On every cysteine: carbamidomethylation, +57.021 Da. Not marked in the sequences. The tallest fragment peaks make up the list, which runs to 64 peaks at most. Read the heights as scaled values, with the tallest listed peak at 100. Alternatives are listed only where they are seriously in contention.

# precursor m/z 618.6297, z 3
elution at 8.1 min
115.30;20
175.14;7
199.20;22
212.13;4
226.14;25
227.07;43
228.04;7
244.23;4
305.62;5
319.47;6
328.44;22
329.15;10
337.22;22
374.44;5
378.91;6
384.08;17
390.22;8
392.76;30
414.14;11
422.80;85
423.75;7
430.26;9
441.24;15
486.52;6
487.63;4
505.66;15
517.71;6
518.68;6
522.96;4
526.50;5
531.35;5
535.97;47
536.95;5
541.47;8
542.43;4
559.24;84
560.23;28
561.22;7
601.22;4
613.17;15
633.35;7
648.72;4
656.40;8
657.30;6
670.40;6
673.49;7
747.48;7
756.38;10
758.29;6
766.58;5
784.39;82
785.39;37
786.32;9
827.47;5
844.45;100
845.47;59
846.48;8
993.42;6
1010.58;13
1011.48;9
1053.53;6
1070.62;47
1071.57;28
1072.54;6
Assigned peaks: 175.14 (y(1) +R), 390.22 (y(3) +SK), 633.35 (y(5) +QD), 747.48 (y(6) +N), 374.44 (y(6)++), 844.45 (y(7) +P), 422.80 (y(7)++), 1070.62 (y(9) +PE), 535.97 (y(9)++), 648.72 (y(11)++ +PQ), 244.23 (b(2) +SR), 430.26 (b(4) +GE), 559.24 (b(5) +E), 656.40 (b(6) +P), 329.15 (b(6)++), 784.39 (b(7) +Q), 392.76 (b(7)++), 441.24 (b(8)++ +P), 1010.58 (b(9) +E), 505.66 (b(9)++), 827.47 (y(7)-NH3), 226.14 (b(2)-H2O), 227.07 (b(2)-NH3), 756.38 (a(7)), 560.23 (b(5) iso1), 785.39 (b(7) iso1), 845.47 (y(7) iso1), 1011.48 (b(9) iso1), 1071.57 (y(9) iso1)
Peptide call: SRGEEPQPEPNQDSKR
How sure: 0.99
PTMs: none
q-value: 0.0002
Protein's organism: Methylorubrum extorquens
Residues whose order the peaks leave open: S1-R2, G3-E4, Q12-D13, S14-K15

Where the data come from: The sample under study is from Methylorubrum extorquens PA1. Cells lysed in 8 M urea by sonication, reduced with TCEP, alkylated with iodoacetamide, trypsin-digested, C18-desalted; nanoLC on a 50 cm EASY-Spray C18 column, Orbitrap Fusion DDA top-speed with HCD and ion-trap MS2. Sample details: strain: PA1; material: bacterial cells. Protein digestion was performed with trypsin. Spectra were acquired by HCD fragmentation; the instrument was Orbitrap Fusion. The fragment scans are low resolution (about ±0.5 m/z).